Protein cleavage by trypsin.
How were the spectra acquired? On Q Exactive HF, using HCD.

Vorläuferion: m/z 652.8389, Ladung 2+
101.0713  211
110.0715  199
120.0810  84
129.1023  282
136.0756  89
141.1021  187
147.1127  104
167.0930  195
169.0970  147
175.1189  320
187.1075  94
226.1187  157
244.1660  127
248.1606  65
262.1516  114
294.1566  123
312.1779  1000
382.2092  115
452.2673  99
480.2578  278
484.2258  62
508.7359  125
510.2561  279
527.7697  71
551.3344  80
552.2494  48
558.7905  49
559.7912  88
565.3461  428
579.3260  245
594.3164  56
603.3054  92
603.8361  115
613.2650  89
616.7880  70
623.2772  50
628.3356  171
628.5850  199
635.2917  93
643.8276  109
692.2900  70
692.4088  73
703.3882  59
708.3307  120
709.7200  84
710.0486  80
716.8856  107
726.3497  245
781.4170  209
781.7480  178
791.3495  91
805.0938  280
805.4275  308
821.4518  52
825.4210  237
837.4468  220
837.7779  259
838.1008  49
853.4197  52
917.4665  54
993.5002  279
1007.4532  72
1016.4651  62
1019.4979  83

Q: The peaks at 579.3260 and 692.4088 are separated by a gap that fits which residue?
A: Delta = 113.0828; match: leucine or isoleucine (L/I) (residue mass 113.0841).

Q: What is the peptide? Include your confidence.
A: VSVH(+57.02)VIEGDHR
Assignment confidence: 0.90
Also possible: nothing close

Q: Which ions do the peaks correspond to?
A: immonium H = 110.07, b2-H2O = 169.10, y1 = 175.12, b2 = 187.11, VH(+57.02) internal = 294.16, y2 = 312.18, b4 = 480.26, y4 = 484.23, y8^2+ = 510.26, y9^2+ = 559.79, b5 = 579.33, y10^2+ = 603.31, y5 = 613.27, prec-H2O^2+ = 643.83, b6 = 692.41, y6 = 726.35, b7 = 821.45, y7 = 825.42, b9 = 993.50, y8 = 1019.50

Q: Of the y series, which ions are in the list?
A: y1, y2, y4, y5, y6, y7, y8, y9 and y10.